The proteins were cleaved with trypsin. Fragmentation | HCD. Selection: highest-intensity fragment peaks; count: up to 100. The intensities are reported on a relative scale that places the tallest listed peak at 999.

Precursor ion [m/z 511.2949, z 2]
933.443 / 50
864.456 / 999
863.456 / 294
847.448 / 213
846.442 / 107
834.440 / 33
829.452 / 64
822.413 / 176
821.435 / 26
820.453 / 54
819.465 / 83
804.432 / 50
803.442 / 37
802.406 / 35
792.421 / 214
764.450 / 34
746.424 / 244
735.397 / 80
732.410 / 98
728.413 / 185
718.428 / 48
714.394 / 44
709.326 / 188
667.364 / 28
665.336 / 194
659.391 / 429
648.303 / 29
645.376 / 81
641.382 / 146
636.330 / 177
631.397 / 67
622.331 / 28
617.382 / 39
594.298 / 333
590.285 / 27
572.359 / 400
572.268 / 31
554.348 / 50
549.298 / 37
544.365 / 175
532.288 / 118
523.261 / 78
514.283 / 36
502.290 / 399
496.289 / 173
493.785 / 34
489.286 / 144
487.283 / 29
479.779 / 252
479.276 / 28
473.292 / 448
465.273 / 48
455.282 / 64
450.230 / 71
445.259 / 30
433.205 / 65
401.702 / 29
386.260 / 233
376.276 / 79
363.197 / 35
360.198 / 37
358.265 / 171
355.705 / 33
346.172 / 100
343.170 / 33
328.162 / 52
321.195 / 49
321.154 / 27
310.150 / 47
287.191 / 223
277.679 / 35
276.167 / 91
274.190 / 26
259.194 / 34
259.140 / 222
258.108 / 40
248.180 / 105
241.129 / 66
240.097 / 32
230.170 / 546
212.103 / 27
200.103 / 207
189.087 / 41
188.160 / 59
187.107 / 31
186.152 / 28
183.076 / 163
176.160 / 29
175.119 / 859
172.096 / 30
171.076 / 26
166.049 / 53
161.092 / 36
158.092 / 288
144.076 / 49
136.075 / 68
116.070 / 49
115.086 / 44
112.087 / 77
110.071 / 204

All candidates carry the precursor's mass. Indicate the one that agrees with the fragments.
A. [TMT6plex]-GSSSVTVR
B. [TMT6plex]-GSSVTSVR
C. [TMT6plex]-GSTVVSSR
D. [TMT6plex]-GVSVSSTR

D

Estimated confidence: confident, 99%
What each peak is:
m/z 112.087: imm R-NH3
m/z 158.092: y1-NH3
m/z 161.092: ST-CO internal
m/z 171.076: ST-H2O internal
m/z 175.119: y1
m/z 187.107: VS internal
m/z 189.087: ST internal
m/z 230.170: whole tag
m/z 259.140: y2-NH3
m/z 259.194: a1
m/z 276.167: y2
m/z 287.191: b1
m/z 346.172: y3-NH3
m/z 358.265: a2
m/z 363.197: y3
m/z 386.260: b2
m/z 433.205: y4-NH3
m/z 450.230: y4
m/z 455.282: b3-H2O
m/z 473.292: b3
m/z 502.290: precursor-H2O^2
m/z 544.365: a4
m/z 549.298: y5
m/z 554.348: b4-H2O
m/z 572.359: b4
m/z 631.397: a5
m/z 636.330: y6
m/z 641.382: b5-H2O
m/z 659.391: b5
m/z 718.428: a6
m/z 728.413: b6-H2O
m/z 735.397: y7
m/z 746.424: b6
m/z 829.452: b7-H2O